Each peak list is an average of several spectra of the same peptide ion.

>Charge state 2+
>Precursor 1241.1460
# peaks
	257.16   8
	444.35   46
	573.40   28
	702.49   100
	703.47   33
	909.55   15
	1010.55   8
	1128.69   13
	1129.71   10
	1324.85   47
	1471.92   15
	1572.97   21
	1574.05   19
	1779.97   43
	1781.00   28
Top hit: RMPTFFETFPVVLVDEEGIVR
Assignment confidence: probable
Modifications: none
Formula: C115H177N27O32S
Calculated mass: 2480.2774 Da
Share of listed intensity explained: 100%
Protein match: Photosystem II CP47 reaction center protein (psbB, P05641)
Species: Zea mays
Residues the ladder does not order: R1-E7, P10-V11, V12-D15, G18-R21
Fragment annotation: 444.35 is y4, 573.40 is y5, 702.49 is y6, 1128.69 is y10, 1324.85 is y12, 1471.92 is y13, 1572.97 is y14, 909.55 is b7, 1010.55 is b8, 1779.97 is b15, 257.16 is y2-NH3, 703.47 is y6 13C, 1129.71 is y10 13C, 1574.05 is y14 13C, 1781.00 is b15 13C

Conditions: Sample from Zea mays. Frag. method: HCD. MS2 resolution: low (0.5 m/z tolerance).